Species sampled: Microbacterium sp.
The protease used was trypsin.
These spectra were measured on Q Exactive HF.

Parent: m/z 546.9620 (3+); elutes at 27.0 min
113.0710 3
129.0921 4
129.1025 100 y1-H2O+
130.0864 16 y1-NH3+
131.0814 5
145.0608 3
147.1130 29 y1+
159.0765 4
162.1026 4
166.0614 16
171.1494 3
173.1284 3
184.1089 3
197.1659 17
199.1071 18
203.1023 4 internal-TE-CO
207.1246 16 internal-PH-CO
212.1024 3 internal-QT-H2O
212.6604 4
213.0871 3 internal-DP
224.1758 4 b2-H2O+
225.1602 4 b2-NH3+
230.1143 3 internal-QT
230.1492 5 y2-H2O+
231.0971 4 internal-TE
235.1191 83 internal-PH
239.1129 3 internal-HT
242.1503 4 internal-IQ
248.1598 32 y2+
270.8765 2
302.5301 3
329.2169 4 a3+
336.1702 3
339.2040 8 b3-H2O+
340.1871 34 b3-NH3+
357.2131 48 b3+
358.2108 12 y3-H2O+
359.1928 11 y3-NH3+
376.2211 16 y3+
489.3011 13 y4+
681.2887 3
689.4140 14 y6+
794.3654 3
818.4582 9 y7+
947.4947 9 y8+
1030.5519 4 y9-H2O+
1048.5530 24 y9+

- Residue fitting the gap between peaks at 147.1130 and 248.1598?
  Subtraction gives 101.0468, which matches the residue mass of threonine (T) (101.0477).

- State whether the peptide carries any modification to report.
  No reportable modification.

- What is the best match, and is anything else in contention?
  * KIDPHTEESLIQTK | 0.99

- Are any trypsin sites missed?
  1 in total, after K1.

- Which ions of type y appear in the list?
  y1, y2, y3, y4, y6, y7, y8 and y9.